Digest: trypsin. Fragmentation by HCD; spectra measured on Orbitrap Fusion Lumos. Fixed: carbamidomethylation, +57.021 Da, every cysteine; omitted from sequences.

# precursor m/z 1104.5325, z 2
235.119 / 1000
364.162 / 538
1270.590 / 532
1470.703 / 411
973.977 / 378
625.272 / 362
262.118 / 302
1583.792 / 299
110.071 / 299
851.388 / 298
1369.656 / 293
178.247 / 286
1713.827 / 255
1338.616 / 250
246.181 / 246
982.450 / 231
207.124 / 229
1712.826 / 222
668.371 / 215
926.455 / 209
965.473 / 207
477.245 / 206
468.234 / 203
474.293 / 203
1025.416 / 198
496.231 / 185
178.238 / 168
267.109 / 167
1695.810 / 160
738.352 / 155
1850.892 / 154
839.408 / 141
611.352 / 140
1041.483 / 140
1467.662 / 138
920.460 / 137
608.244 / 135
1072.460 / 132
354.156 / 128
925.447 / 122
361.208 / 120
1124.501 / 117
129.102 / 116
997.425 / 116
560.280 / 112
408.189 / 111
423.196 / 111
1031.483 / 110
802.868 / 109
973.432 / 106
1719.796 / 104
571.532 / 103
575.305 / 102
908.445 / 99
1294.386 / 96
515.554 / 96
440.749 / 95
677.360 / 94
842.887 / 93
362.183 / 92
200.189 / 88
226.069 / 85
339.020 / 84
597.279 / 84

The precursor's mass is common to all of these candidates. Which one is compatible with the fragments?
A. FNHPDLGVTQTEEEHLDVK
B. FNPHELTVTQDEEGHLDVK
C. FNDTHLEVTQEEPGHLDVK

B
b and y ions matched to peaks: 9 for A, 20 for B and 8 for C.

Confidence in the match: secure
Fragment assignments:
110.071 immonium H
129.102 y(1)-H2O
207.124 internal PH-CO
235.119 internal PH
246.181 y(2)
262.118 b(2)
267.109 internal HE
361.208 y(3)
364.162 internal PHE
423.196 internal GHLD
468.234 a(4)
474.293 y(4)
477.245 internal PHEL
496.231 b(4)
597.279 a(5)
608.244 b(5)-NH3
611.352 y(5)
625.272 b(5)
668.371 y(6)
677.360 internal PHELTV
738.352 b(6)
839.408 b(7)
908.445 y(8)-H2O
920.460 b(8)-H2O
925.447 y(16)++
926.455 y(8)
973.432 b(17)-NH3++
973.977 y(17)++
1031.483 b(18)++
1041.483 y(9)
1270.590 y(11)
1369.656 y(12)
1470.703 y(13)
1583.792 y(14)
1695.810 y(15)-NH3
1712.826 y(15)
1713.827 y(15) 13C